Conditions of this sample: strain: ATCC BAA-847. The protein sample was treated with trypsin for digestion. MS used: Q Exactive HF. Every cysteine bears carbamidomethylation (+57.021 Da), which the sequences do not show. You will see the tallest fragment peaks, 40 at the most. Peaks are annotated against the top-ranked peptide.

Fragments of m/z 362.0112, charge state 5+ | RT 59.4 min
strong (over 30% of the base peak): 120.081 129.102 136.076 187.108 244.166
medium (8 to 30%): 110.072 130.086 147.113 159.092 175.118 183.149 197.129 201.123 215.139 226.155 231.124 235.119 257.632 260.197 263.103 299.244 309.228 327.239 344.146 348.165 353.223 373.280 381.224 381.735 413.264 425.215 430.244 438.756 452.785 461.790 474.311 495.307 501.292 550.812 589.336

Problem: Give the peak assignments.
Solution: y1 +K = 147.11, y2 +P = 244.17, y3 +H = 381.22, y6++ +PVK = 353.22, y7++ +G = 381.74, y8++ +N = 438.76, b3 +KVV = 327.24, b4 +F = 474.31, b5 +D = 589.34, y1-H2O = 129.10, y1-NH3 = 130.09, y2-H2O = 226.16, y8-NH3++ = 430.24, y10-H2O++ = 550.81, b3-H2O = 309.23, a3 = 299.24, internal-PV = 197.13, internal-HP = 235.12, internal-FD = 263.10, internal-DVE = 344.15, imm. H = 110.07, imm. F = 120.08

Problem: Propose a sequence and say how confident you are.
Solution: KVVFDVELNGPVKHPK
Confidence: confident

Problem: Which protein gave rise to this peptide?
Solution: YceI-like domain protein (HCBAA847_0086, A0AAI8QF86), residues 123 to 138.

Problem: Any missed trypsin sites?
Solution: Missed sites: 2, after K1 and K13.

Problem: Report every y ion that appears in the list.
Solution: y1, y2, y3, y6, y7 and y8.